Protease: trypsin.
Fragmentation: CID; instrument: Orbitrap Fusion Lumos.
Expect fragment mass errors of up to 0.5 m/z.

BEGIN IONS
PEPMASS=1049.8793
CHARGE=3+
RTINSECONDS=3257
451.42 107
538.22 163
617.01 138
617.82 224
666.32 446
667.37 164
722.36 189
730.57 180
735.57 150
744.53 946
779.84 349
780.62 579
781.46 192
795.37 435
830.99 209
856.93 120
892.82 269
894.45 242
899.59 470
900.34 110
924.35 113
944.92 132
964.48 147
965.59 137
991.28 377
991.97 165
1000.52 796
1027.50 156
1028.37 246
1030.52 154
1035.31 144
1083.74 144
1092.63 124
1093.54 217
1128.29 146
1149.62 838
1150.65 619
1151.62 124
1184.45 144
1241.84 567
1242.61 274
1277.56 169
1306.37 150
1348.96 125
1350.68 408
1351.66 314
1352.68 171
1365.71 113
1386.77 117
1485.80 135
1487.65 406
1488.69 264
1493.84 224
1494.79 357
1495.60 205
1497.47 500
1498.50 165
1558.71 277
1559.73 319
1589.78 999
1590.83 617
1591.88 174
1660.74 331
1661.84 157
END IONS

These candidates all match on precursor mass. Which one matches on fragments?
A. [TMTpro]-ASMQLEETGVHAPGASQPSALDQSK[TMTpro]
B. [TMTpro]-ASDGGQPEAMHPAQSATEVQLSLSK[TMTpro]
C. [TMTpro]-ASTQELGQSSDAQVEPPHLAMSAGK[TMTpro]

A, [TMTpro]-ASMQLEETGVHAPGASQPSALDQSK[TMTpro]. Count the b and y ions that match: 29 for A, 5 for B and 7 for C.

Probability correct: 99%
Labelled peaks: 538.22 y2, 666.32 y3, 667.37 y3 M+1, 722.36 b4, 744.53 b11++, 779.84 b12++, 795.37 y13++, 830.99 y14++, 856.93 b14++, 892.82 b15++, 894.45 y5, 899.59 y15++, 964.48 b6, 1028.37 y18++, 1092.63 y19++, 1093.54 b7, 1149.62 y8, 1150.65 y8 M+1, 1184.45 b21++, 1241.84 b22++, 1277.56 y9 or y22++, 1348.96 b24++, 1350.68 b10, 1351.66 b10 M+1, 1386.77 y24++, 1487.65 b11, 1488.69 b11 M+1, 1558.71 b12, 1559.73 b12 M+1, 1589.78 y13, 1590.83 y13 M+1, 1660.74 y14, 1661.84 y14 M+1